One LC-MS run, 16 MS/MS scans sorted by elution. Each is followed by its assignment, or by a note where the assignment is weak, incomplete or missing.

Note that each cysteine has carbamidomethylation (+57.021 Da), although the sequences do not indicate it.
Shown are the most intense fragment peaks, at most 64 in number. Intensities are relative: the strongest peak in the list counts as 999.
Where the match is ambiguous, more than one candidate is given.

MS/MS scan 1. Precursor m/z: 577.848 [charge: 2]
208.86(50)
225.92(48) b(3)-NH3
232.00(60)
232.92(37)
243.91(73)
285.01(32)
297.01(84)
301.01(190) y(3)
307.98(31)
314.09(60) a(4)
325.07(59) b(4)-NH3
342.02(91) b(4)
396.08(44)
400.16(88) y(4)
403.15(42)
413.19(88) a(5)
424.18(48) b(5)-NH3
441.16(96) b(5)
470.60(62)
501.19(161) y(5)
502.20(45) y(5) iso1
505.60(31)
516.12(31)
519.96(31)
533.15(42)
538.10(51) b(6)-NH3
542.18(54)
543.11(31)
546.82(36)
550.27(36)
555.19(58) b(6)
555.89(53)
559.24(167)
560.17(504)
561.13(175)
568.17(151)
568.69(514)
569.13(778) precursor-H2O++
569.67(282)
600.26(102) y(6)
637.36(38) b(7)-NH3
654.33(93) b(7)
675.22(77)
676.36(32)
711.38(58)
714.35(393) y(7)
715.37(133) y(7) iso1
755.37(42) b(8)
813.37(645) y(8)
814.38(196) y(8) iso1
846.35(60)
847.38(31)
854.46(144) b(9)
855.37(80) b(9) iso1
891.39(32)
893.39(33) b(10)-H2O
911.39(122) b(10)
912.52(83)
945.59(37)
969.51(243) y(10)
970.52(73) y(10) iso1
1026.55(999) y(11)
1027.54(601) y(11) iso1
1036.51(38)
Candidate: KGGVVNVTVGPK
P(correct): 0.99
PTMs: none

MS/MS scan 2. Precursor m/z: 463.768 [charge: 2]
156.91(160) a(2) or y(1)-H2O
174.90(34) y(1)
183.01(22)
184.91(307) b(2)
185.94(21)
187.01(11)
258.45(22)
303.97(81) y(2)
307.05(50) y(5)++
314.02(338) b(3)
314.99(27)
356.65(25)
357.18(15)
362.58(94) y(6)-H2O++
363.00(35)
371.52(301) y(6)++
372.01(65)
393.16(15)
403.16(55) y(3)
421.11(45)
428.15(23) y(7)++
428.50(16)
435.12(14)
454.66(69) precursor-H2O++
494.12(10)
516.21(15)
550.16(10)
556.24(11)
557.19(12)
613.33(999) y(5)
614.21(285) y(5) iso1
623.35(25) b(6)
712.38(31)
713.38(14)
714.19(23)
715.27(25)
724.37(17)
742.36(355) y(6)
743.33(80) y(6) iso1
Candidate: ALEPIVER
P(correct): 0.99
PTMs: none

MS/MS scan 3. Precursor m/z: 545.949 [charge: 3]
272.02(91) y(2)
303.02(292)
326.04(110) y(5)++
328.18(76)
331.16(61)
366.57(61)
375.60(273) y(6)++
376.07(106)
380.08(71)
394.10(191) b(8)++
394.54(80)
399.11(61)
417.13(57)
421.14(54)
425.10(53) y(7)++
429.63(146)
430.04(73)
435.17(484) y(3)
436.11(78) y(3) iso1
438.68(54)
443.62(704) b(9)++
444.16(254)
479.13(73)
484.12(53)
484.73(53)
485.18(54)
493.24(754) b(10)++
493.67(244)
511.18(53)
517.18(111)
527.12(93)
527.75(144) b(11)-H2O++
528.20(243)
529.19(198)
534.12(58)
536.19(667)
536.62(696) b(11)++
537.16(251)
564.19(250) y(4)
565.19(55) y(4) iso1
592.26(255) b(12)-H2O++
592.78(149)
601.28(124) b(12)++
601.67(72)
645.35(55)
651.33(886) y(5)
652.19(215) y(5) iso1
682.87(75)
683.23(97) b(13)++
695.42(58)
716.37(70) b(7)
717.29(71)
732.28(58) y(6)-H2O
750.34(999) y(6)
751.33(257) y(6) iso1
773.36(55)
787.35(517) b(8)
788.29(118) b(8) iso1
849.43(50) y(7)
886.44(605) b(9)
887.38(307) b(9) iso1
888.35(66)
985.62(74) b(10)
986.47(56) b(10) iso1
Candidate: KGSELSNAVVSEYPR
P(correct): 0.99
PTMs: none

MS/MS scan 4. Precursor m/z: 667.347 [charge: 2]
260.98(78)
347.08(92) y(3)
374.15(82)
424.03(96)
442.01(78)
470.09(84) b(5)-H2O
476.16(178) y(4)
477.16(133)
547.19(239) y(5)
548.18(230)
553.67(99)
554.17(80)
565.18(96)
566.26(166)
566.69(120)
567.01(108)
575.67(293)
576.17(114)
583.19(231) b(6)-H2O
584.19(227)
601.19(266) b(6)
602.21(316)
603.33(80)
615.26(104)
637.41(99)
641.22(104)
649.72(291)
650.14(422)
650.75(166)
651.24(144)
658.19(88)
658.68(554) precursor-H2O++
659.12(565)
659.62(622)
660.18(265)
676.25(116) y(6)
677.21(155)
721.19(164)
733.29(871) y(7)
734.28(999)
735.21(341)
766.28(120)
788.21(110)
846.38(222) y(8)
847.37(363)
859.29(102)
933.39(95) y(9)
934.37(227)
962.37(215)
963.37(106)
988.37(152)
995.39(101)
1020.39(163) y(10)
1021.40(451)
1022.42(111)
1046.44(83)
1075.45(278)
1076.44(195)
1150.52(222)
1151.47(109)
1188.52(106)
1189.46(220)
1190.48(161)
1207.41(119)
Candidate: ALESSLGEAETVK
P(correct): 0.99
PTMs: none

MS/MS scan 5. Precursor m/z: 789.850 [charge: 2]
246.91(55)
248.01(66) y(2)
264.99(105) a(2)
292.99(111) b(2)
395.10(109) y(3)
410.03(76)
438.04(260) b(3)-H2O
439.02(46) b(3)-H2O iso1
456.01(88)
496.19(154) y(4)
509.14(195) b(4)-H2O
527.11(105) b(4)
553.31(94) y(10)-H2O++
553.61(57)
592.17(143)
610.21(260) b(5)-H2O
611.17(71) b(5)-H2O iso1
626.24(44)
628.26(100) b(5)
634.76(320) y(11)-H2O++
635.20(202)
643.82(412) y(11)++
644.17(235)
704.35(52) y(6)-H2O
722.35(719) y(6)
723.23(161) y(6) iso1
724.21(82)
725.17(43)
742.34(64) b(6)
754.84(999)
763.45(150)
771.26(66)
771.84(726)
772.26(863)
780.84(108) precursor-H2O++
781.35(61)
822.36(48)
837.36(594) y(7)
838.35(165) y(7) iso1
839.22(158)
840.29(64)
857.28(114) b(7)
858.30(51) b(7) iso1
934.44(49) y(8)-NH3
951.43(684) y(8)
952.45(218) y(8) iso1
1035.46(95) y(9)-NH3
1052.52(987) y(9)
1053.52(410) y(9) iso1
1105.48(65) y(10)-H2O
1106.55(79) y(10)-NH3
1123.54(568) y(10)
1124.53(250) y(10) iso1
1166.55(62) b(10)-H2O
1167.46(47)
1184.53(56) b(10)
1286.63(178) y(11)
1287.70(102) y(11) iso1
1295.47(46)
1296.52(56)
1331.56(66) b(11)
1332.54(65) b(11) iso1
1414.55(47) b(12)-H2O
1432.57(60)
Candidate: EYYATNDPETFTK
P(correct): 0.99
PTMs: none

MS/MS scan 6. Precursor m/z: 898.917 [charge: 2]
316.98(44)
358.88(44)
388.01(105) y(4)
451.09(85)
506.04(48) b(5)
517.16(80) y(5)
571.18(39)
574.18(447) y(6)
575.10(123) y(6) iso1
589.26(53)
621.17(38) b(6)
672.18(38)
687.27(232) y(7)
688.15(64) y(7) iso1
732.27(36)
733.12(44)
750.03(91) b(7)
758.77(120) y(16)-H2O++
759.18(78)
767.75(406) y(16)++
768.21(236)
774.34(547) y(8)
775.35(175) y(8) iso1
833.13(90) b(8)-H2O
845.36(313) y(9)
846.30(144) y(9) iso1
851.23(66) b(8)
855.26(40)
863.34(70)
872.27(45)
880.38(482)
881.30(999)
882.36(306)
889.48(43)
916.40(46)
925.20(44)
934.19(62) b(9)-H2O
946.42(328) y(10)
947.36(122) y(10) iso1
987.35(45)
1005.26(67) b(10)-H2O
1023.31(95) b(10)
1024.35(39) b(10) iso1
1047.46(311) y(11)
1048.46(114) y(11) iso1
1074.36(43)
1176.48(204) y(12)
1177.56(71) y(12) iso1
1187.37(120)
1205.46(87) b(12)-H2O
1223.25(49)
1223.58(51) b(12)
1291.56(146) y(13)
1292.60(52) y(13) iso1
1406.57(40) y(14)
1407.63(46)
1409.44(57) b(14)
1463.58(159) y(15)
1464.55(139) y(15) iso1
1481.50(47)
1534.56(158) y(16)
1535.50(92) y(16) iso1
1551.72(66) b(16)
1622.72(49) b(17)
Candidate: YVAGDDETTASLGEAAAR
P(correct): 0.99
PTMs: none

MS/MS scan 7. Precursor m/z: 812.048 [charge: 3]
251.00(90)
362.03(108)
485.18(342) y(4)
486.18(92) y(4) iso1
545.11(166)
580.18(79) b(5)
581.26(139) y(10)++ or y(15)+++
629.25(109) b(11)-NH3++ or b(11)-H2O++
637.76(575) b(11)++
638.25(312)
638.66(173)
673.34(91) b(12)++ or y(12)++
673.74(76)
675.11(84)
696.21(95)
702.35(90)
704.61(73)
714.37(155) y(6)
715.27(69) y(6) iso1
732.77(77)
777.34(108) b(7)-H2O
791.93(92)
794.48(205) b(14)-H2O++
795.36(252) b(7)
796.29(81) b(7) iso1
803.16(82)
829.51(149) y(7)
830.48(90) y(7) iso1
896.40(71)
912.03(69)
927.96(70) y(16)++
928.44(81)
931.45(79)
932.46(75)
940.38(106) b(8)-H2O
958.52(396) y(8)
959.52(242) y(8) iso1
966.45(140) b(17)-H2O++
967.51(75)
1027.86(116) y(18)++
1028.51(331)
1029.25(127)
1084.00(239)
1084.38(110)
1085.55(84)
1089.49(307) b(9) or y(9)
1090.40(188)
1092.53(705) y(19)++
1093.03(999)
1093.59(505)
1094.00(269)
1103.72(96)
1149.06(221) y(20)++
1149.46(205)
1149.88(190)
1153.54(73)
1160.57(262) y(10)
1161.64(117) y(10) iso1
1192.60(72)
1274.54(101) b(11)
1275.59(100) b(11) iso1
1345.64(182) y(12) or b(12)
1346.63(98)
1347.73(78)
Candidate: HLEAENTYMNAAMEDTKPLQK
P(correct): 0.99
PTMs: none

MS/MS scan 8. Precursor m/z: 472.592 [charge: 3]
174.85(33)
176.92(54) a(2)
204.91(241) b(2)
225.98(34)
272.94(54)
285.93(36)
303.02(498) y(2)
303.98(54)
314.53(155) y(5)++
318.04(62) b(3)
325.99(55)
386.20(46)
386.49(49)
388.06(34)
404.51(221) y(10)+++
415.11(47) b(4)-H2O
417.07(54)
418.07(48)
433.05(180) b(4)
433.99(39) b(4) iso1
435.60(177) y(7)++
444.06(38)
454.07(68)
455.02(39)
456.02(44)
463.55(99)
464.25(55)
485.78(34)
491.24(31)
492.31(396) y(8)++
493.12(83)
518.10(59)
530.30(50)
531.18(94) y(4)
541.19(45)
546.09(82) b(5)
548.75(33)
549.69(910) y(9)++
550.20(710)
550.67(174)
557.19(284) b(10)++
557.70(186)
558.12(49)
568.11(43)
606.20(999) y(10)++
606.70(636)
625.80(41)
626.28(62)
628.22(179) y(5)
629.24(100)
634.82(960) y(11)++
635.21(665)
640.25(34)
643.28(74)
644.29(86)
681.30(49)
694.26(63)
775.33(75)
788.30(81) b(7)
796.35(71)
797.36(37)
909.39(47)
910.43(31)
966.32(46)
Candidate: FGLDINKPLDQR
P(correct): 0.50
Also possible: FGLDLNKPLDQR (0.50)
I/L variants: identical fragment masses.

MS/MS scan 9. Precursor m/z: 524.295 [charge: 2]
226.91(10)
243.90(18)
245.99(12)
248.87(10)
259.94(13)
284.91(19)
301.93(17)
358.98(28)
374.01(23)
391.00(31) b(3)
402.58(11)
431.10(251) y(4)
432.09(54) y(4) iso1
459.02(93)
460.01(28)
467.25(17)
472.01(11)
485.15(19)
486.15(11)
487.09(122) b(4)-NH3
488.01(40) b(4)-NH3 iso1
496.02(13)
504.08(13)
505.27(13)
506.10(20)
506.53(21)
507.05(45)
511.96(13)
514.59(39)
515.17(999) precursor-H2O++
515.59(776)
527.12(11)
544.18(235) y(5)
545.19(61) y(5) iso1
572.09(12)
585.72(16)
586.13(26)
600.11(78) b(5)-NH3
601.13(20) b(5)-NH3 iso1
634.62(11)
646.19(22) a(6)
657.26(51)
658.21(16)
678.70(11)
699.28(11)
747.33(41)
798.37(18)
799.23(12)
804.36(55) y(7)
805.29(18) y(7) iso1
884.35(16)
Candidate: QDFILGNIK
P(correct): 0.99
PTMs: none

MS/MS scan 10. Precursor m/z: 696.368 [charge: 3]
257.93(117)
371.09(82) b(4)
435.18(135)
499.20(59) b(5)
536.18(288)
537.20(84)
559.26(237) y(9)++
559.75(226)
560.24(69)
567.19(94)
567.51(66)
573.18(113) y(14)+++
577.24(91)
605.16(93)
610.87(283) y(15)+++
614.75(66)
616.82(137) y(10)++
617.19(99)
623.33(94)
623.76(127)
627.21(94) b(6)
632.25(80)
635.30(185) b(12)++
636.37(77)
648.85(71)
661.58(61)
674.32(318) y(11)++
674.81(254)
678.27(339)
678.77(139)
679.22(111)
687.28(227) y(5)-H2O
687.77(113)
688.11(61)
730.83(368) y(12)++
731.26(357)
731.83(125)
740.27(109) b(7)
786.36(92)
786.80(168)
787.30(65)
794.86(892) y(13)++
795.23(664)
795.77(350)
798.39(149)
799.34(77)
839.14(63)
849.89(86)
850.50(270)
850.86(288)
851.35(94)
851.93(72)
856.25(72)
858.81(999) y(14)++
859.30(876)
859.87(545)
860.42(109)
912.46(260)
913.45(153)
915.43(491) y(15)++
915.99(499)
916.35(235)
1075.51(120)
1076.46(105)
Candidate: SGIIQQLDDPTTIYNRPR
P(correct): 0.90
PTMs: none

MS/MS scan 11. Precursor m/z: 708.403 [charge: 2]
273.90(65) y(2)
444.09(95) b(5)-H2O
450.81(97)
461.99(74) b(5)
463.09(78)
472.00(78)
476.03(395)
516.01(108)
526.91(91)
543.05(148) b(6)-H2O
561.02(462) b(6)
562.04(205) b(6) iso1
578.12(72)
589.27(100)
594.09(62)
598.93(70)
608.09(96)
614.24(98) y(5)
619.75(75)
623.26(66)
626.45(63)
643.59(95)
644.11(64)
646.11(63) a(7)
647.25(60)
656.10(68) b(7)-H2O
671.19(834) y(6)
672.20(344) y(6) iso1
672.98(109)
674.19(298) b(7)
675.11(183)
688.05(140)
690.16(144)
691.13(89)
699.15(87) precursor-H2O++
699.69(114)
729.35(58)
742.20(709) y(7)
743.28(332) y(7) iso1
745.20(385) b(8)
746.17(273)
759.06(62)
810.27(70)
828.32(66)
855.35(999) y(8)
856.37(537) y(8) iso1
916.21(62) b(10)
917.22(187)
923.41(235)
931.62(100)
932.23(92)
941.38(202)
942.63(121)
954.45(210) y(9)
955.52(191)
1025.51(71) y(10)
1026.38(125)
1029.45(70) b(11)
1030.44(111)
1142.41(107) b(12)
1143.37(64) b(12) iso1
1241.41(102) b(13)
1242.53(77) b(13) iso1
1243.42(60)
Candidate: FGGEAVIAGNIIVR
P(correct): 0.50
Also possible: FGGEAVIAGNILVR (0.50)
I/L variants: identical fragment masses.

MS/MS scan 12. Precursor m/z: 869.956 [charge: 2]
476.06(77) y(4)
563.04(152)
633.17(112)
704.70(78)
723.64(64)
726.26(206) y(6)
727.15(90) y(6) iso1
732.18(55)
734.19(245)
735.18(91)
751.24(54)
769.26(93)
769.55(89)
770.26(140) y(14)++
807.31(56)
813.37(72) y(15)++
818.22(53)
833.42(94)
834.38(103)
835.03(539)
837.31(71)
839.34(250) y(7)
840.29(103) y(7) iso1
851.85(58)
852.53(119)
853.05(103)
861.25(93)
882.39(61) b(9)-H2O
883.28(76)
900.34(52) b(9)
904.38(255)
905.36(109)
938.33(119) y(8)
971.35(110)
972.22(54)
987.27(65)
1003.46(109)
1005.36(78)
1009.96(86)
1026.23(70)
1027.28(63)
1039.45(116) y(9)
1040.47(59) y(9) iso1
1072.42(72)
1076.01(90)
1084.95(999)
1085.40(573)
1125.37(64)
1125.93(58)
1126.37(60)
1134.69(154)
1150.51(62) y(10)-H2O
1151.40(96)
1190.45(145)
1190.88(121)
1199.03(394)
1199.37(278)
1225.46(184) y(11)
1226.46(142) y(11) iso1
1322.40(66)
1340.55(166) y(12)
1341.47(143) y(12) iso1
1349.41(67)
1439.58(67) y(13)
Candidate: ISVVDGETVLYSEVTK
P(correct): 0.99
PTMs: none

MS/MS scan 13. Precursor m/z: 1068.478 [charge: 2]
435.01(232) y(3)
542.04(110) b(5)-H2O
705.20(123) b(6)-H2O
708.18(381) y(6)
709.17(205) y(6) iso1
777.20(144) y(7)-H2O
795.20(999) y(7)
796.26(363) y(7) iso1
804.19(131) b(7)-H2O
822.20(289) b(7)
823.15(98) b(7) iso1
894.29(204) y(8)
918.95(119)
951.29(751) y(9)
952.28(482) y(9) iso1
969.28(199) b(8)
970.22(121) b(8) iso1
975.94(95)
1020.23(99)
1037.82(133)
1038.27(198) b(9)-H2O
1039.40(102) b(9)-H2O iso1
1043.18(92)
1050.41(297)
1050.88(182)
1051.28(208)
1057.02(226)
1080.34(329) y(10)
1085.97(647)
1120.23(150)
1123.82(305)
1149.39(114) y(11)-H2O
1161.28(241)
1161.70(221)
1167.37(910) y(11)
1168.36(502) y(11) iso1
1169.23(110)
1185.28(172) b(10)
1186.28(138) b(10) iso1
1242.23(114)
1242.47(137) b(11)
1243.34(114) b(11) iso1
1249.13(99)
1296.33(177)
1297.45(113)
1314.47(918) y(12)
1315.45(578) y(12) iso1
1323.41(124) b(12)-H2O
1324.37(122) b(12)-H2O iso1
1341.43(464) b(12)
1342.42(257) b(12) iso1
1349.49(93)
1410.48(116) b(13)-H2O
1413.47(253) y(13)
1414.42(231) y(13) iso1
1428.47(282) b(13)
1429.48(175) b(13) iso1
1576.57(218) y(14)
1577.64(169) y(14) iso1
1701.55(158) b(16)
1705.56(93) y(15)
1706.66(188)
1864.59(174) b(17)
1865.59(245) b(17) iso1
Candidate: EGMIEYVFSEGVSGTDYPR
P(correct): 0.99
PTMs: none

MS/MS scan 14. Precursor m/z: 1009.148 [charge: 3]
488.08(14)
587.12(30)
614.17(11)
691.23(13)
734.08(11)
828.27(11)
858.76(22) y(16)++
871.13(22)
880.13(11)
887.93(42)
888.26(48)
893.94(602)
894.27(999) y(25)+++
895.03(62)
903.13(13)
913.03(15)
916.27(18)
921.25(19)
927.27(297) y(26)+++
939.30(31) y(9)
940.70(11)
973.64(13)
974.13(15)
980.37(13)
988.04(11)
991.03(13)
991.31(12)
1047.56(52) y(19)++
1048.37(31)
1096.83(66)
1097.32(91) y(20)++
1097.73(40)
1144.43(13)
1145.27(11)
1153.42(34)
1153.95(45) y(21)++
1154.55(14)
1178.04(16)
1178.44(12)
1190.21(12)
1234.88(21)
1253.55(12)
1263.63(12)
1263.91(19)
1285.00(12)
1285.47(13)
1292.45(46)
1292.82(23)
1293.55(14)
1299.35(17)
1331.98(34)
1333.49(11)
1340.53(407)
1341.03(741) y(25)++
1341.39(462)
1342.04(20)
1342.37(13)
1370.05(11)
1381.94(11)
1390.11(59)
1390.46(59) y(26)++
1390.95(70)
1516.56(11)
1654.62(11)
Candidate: FVVPGGYIVFDDYGDFAHSPEVGPAVDR
P(correct): 0.85
PTMs: none

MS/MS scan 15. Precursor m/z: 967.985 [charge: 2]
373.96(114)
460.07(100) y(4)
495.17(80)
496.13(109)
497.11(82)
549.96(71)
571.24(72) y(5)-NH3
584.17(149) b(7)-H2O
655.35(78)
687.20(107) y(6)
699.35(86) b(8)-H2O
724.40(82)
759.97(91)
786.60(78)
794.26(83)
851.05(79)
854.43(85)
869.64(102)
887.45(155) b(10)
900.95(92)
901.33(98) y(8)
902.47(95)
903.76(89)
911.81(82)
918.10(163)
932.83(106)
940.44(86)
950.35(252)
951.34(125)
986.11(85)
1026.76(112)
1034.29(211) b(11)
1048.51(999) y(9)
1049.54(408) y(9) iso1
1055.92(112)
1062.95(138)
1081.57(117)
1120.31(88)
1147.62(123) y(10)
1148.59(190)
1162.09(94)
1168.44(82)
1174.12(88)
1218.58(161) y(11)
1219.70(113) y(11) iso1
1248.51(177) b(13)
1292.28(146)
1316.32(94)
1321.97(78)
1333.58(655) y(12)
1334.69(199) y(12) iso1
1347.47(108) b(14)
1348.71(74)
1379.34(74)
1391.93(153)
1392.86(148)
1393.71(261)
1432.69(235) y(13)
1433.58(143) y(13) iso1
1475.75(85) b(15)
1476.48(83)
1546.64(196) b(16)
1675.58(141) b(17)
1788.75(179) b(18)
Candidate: SDAASAVDAVFDVVQAELK
P(correct): 0.99
PTMs: none

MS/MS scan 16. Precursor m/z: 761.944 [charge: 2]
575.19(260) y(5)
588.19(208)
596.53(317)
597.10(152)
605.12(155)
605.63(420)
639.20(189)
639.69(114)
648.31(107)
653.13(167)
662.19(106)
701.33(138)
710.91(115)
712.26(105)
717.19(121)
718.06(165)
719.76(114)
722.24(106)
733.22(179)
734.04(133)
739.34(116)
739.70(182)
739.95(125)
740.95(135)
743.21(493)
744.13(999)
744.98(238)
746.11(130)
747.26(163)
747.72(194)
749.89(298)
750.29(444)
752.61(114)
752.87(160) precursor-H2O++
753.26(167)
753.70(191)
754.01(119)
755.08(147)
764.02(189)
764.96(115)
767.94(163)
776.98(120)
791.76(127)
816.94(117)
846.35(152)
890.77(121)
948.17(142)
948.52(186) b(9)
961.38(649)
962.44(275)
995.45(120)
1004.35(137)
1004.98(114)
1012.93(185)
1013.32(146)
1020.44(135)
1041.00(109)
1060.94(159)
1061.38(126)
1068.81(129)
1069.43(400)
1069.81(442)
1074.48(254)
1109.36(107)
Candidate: [Gln->pyro-Glu]-QLVIVLEAVSLAER
P(correct): 0.60

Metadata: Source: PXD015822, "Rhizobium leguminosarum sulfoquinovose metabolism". The sample analysed here came from Rhizobium cf. leguminosarum. The study examines how Rhizobium leguminosarum metabolises sulfoquinovose by comparing whole-cell proteomes of cultures grown with and without sulfoquinovose. Five biological replicates per growth condition were analysed by label-free quantification. Sample details: material: whole cell lysate; treatment: sulfoquinovose. Enzymatic digestion was performed using trypsin. MS/MS on LTQ Orbitrap Elite, fragmentation by CID. MS2 resolution: low (0.5 m/z tolerance).